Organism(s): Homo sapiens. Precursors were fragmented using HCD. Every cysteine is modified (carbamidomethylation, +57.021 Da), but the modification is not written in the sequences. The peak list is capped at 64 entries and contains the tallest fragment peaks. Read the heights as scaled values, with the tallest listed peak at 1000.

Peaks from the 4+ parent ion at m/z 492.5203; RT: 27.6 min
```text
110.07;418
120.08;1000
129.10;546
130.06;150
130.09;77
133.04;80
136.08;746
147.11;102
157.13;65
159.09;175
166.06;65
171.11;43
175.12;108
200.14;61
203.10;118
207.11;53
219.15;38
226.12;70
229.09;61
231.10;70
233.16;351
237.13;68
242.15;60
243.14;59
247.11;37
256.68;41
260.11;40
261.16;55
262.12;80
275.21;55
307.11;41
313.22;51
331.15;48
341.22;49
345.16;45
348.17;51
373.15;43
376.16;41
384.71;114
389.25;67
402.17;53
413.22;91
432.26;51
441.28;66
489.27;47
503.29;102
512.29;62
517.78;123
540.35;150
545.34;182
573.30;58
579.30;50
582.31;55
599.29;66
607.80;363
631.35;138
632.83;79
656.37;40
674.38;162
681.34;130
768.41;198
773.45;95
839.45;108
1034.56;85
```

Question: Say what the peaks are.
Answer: y1 147.11 | y2 275.21 | y3 389.25 | y5 545.34 | y6 674.38 | y7 773.45 | y9 2+ 489.27 | y10 1034.56 | y10 2+ 517.78 | y11 2+ 582.31 | y12 2+ 632.83 | b2 200.14 | b3 313.22 | b5 441.28 | b6 540.35 | y1-H2O 129.10 | y1-NH3 130.09 | y6-H2O 656.37 | y11-H2O 2+ 573.30 | internal-LG 171.11 | internal-TE-CO 203.10 | internal-TE 231.10 | internal-LGA 242.15 | internal-NK 243.14 | internal-GGF 262.12 | internal-LGAV 341.22 | imm F 120.08 | imm Y 136.08

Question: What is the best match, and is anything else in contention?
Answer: AKLGAVYTEGGFVEGVNKK
P(correct): 0.99

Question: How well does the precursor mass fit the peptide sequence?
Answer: The mass error is -0.1 ppm, as the calculated m/z is 492.5204.

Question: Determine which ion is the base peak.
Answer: Ion: imm F. m/z: 120.08. Corresponds to the immonium ion of phenylalanine.

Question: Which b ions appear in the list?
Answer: b2, b3, b5 and b6.